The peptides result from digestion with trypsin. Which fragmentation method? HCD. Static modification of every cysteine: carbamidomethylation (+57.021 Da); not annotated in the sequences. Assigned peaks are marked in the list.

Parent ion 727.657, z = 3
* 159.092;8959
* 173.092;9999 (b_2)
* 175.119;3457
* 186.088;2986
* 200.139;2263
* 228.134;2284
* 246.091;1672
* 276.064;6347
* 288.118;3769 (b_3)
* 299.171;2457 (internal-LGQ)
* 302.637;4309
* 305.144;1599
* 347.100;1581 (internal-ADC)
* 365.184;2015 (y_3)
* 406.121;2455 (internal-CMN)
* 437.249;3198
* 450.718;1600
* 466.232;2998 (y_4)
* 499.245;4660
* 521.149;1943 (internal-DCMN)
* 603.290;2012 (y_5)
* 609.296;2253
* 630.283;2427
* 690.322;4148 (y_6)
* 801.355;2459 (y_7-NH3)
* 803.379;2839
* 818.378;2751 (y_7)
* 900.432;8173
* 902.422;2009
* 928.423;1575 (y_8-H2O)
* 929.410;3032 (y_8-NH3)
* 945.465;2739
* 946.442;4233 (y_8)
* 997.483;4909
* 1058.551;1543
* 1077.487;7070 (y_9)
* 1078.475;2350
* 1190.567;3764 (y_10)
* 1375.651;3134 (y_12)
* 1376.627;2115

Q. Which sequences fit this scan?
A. TADCMNLGQLMQQSHTSMK, probability 0.99

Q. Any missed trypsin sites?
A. None were missed.

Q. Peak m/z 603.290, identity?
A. m/z 603.290 is identified as y_5, representing the last 5 residues (HTSMK), charge 1+.